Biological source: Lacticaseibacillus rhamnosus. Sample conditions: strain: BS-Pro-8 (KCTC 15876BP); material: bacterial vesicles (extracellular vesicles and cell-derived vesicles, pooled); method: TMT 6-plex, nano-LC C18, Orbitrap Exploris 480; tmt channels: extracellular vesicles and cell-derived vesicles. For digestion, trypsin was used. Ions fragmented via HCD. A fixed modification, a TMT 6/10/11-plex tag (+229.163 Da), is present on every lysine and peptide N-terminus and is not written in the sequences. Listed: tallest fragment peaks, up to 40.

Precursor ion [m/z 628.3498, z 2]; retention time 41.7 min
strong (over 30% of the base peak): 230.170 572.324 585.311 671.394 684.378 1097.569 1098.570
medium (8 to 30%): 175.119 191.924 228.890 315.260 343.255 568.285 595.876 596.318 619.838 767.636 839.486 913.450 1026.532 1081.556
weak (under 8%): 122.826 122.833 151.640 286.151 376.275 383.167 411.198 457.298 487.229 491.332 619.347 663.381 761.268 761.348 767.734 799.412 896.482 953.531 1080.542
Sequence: INDVPANQR (99%)
Calculated mass: 1254.6883 Da; Explained intensity: 63%; Bonds covered: 7 of 8; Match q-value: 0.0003; From protein: ABC-type quaternary amine transporter (CYJ91_04365, A0A0D6UBX2); Protein positions: 69-77; Species: Lacticaseibacillus rhamnosus; Measured neutral mass: 1254.685 Da; Order not shown by the fragments: P5-A6
Annotation: y1+ +R (175.119); y5+ (585.311); y6+ +V (684.378); y7+ +D (799.412); y8+ +N (913.450); b1+ +I (343.255); b2+ +N (457.298); b3+ +D (572.324); b4+ +V (671.394); b6+ +PA (839.486); b7+ +N (953.531); y2-NH3+ (286.151); y5-NH3+ (568.285); a1+ (315.260); precursor-H2O++ (619.347); precursor-NH3++ (619.838); int(PANQ) (411.198); tag ion (230.170)